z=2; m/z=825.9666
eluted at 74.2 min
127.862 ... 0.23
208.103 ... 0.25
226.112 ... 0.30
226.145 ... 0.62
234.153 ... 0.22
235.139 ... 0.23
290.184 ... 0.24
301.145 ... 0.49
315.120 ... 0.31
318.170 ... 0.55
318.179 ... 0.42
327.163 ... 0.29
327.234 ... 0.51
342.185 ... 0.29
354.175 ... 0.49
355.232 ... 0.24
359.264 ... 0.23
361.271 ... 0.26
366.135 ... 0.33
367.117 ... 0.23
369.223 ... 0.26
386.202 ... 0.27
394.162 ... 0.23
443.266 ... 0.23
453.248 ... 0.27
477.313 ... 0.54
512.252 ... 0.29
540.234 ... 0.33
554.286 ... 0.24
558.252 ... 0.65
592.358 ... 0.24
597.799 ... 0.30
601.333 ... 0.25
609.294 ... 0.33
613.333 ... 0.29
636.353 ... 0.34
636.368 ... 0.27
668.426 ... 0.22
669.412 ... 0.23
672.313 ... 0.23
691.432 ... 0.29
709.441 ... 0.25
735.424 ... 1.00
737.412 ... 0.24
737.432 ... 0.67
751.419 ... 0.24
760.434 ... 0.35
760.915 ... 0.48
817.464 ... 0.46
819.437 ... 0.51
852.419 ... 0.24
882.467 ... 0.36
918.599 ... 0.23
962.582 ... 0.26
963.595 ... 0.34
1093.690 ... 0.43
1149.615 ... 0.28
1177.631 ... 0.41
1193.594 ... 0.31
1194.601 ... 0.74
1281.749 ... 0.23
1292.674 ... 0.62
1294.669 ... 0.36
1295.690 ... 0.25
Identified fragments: 354.175: y3-H2O; 540.234: b5-H2O; 558.252: b5; 817.464: prec-NH3++; 882.467: b8; 1093.690: y9
Call: DSQLNVPKKLRPQQ - 60%; else none of these - 40%

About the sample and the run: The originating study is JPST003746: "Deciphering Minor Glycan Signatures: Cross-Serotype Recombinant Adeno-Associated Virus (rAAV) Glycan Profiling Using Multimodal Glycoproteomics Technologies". The study profiles minor glycan signatures in recombinant adeno-associated virus preparations across serotypes using lectin microarrays and LC-MS/MS glycoproteomics. Runs compare Urtica dioica lectin (UDA) single-step protein-level enrichment with UDA protein/glycopeptide dual enrichment around Asp-N digestion, on vectors of different serotypes including empty capsids. Experimental condition: organism: adeno-associated virus (recombinant vector); material: purified recombinant AAV vector preparation. Enzymatic digestion was performed using Asp-N. Data acquired on timsTOF fleX MALDI-2.